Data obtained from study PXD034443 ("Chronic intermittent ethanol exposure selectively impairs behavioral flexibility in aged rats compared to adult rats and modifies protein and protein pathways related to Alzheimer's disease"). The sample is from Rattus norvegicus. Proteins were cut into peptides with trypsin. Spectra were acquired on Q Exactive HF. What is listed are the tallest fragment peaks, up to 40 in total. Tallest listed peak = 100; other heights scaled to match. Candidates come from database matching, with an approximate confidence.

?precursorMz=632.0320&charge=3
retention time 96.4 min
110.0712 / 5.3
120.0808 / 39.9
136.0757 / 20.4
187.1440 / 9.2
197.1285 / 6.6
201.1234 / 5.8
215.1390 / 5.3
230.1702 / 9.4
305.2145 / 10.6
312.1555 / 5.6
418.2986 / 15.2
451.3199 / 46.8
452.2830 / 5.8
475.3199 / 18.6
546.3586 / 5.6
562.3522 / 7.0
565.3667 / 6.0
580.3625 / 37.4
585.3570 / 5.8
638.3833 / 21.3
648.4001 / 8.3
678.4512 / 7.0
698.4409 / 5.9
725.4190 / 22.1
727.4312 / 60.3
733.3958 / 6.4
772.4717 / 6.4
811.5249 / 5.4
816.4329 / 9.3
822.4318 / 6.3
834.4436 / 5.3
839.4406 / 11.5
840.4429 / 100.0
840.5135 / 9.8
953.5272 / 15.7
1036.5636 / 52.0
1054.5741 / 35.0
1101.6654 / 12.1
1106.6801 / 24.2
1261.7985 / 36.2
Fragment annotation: 451.3199: y1 +K[TMTpro], 580.3625: y2 +E, 727.4312: y3 +F, 840.5135: y4 +I, 418.2986: b1 +[TMTpro]-L, 475.3199: b2 +G, 638.3833: b3 +Y, 725.4190: b4 +S, 840.4429: b5 +D, 953.5272: b6 +I, 1054.5741: b7 +T, 562.3522: y2-H2O, 822.4318: b5-H2O, 1036.5636: b7-H2O, 187.1440: int. IT-CO, 197.1285: int. IT-H2O, 215.1390: int. IT, 120.0808: immonium F, 136.0757: immonium Y, 305.2145: intact tag
First choice: [TMTpro]-LGYSDITIFEK[TMTpro], very strong, 99%
Error: -0.2 ppm
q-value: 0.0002
Stretches of unproven order: none